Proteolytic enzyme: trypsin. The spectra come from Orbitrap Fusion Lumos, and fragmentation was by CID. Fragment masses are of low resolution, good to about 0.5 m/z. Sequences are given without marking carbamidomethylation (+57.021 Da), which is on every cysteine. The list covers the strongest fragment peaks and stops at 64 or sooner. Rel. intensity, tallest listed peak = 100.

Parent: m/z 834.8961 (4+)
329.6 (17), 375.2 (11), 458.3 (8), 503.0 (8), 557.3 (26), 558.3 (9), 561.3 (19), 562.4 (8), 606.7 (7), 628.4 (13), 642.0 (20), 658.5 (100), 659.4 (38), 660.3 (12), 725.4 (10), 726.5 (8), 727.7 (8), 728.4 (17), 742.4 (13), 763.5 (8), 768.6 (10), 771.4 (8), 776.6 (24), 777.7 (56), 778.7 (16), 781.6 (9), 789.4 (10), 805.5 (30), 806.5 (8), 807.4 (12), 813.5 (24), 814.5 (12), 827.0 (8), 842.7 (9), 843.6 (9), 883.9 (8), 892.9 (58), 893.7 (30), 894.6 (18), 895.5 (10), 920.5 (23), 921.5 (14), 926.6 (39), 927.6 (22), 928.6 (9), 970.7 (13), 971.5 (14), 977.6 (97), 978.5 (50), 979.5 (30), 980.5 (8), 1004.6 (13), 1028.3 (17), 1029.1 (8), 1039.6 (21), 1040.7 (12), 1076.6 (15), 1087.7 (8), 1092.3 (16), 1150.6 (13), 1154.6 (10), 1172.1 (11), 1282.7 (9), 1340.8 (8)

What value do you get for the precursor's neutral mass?
Mass (neutral) 3335.555 Da, computed as (m/z − 1.00728) × 4.

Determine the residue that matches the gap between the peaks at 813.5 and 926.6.
gap=113.1; residue=leucine or isoleucine (L/I); residue mass=113.1

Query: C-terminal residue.
It is arginine (R).

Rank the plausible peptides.
AEAADVANAILDGADGVMTSAETSVGDFPGETVR
Assignment confidence: 99%

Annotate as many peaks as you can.
658.5: y6, 977.6: y9, 892.9: y17++, 777.7: b17++, 978.5: y9 M+1, 926.6: b10, 659.4: y6 M+1, 805.5: y7, 557.3: b6, 776.6: y15++, 813.5: b9, 920.5: y8, 927.6: b10 M+1, 1039.6: b11, 561.3: y5, 1028.3: y20++ or b22-H2O++, 1092.3: y22++, 1076.6: y10, 921.5: y8 M+1, 742.4: b8, 970.7: y19++, 628.4: b7, 814.5: b9 M+1, 1040.7: b11 M+1, 375.2: y3, 1154.6: b12, 768.6: b17-H2O++, 725.4: b8-NH3, 558.3: b6 M+1, 1282.7: b14, 458.3: b5, 562.4: y5 M+1, 806.5: y7 M+1, 1087.7: b23++, 827.0: y16++

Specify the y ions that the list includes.
y3, y5, y6, y7, y8, y9, y10, y15, y16, y17, y19 and y22.

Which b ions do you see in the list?
b5, b6, b7, b8, b9, b10, b11, b12, b14, b17 and b23.